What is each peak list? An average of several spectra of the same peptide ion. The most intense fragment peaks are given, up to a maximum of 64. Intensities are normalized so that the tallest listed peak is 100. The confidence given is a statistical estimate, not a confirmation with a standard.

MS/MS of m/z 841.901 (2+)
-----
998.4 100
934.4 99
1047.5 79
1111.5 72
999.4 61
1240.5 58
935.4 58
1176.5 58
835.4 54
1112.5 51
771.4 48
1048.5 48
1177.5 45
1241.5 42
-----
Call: EEALELYEDM[+15.9949]VLGR, probability 0.90
Modifications: oxidation on M10 | Calculated monoisotopic mass: 1681.7869 Da | Matched intensity: 50% | Bond coverage: 4 of 13
Peak identities: 835.4 y7 | 998.4 y8 | 999.4 y8 isotope | 1111.5 y9 | 1112.5 y9 isotope | 1240.5 y10 | 1241.5 y10 isotope

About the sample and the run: Source species: Zea mays. Fragmentation was carried out by HCD. Low-resolution MS/MS; allow 0.5 m/z on fragment masses.